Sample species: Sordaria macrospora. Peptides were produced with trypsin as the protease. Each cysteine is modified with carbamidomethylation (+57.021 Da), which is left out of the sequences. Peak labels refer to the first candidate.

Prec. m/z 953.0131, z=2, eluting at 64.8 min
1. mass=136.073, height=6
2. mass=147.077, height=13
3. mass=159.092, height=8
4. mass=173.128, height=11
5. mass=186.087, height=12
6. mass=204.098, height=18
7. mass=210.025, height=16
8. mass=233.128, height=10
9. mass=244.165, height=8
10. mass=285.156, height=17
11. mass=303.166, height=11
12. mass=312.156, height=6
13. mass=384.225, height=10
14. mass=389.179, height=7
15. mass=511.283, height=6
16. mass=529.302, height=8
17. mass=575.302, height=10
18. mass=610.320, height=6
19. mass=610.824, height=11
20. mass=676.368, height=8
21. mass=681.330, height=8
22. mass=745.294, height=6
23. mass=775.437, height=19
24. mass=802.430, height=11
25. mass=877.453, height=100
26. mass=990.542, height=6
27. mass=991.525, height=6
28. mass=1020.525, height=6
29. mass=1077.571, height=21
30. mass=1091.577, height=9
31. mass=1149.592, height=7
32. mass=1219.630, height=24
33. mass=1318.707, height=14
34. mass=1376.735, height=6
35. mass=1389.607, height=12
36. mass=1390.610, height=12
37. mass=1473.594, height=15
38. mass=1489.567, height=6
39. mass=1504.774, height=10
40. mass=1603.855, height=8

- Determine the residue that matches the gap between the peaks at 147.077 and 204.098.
  The spacing comes out at 57.021. That corresponds to glycine (G), residue mass 57.021.

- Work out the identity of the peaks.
  147.077 [y1+ +Q], 204.098 [y2+ +G], 303.166 [y3+ +V], 1376.735 [y15+], 529.302 [b5+], 676.368 [b6+ +F], 775.437 [b7+ +V], 1020.525 [b10+ +SSA], 1091.577 [b11+ +A], 1219.630 [b13+ +GA], 610.320 [b13++], 1318.707 [b14+ +V], 186.087 [y2-H2O+], 285.156 [y3-H2O+], 384.225 [y4-H2O+], 511.283 [b5-H2O+]

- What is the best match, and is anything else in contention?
  KGETIFVSSAAGAVGQVVGQ (90%)

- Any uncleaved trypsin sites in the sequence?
  The missed-cleavage count is 1, with no cut after K1.

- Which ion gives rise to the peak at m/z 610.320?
  You are looking at b13++ at m/z 610.320, which corresponds to the first 13 residues (KGETIFVSSAAGA), charge 2+.